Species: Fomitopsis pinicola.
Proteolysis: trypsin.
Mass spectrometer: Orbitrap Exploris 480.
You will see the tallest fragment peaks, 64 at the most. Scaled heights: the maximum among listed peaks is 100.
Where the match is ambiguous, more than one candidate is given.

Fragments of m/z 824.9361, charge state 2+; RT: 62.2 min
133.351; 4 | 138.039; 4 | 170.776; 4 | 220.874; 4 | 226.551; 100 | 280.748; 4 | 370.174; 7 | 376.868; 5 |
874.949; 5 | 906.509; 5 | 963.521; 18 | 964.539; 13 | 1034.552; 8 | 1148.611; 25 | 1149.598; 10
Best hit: ATNTINAGPLFSSTVR - probable, 90%
Theoretical neutral mass: 1647.8580 Da; Precursor mass error: -0.2 ppm; Backbone bonds with an ion: 4 of 15; Protein match: Uncharacterized protein (FOMPIDRAFT_1050779, S8E7H3); Residues the ladder does not order: A1-I5, P9-R16
Peak identities: b4-H2O+ 370.174 | y8+ 906.509 | y9+ 963.521 | y10+ 1034.552 | y11+ 1148.611